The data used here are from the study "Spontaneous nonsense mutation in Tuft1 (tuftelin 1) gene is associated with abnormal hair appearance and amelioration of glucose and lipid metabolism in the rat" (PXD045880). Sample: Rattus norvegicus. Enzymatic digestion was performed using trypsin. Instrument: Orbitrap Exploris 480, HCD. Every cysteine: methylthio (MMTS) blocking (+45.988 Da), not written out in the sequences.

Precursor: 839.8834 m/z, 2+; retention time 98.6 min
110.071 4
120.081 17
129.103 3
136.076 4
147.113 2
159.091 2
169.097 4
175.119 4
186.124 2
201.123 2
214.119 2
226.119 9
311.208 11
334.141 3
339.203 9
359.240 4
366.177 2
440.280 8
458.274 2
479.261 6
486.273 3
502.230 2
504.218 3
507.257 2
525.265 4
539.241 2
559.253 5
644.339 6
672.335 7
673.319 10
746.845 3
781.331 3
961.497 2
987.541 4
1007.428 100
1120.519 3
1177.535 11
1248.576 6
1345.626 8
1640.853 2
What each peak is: y1+ = 175.119 | y3+ = 359.240 | y7+ = 781.331 | y9+ = 1007.428 | y9++ = 504.218 | y10+ = 1120.519 | y11+ = 1177.535 | y12+ = 1248.576 | y13+ = 1345.626 | y13++ = 673.319 | y14++ = 746.845 | b3+ = 334.141 | b5+ = 502.230 | b6+ = 559.253 | b7+ = 672.335 | a7+ = 644.339 | int(PA) = 169.097 | int(PAG) = 226.119 | int(PAGI) = 339.203 | immonium F = 120.081
Putative peptide: ADFPAGIPECGTDALR
Certainty: near certain, 99%
Not ruled out: none found
Chemical formula: C71H111N19O24S2
Calculated monoisotopic mass: 1677.7491 Da
Matched intensity: 75%
Cleavages seen: 9 of 15